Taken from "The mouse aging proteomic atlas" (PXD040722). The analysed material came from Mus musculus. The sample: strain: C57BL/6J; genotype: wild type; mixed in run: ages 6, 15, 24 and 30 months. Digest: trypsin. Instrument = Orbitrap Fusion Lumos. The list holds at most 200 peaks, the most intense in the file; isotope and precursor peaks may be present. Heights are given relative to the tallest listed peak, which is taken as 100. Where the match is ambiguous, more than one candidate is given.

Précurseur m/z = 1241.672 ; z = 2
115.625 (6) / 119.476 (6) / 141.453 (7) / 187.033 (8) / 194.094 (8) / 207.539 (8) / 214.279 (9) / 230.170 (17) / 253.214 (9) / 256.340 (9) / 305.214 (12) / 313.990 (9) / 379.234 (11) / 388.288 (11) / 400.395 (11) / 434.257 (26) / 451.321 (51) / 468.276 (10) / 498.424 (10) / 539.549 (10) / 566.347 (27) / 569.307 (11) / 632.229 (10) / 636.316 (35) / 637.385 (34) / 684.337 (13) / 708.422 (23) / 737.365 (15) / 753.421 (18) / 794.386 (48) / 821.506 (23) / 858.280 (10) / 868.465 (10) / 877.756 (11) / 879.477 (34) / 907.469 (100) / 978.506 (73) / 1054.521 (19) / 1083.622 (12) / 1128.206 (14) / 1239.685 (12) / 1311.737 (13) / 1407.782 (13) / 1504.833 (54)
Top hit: (tmtpro)-ESDTGLAPPALW(kyn)DLAADK(tmtpro)
ID confidence: fairly confident
PTMs: a TMTpro tag on the N-terminus, oxidation to kynurenine on W12 and a TMTpro tag on K18
Molecular formula: C98[13C]14H178N22[15N]4O36
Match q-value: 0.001
Source protein: 26S proteasome regulatory subunit 7 (Psmc2, P46471)
Residues: 67-84
Organism: Mus musculus
Precursor neutral mass: 2481.329 Da
Stretches of unproven order: S2-D3, P9-A10, L11-D13
Identified fragments: b6+ (907.47), b7+ (978.51), y11+ (1504.83), y1+ (451.32), b5+ (794.39), b3+ (636.32), a6+ (879.48), y3+ (637.39), y2+ (566.35), b1+ (434.26), y4+ (708.42), y5+ (821.51), b4+ (737.37), int. PPALW(kyn)D (684.34), y10+ (1407.78), y8+ (1239.69), intact tag (305.21), int. PPALW(kyn) (569.31), int. LAPP (379.23)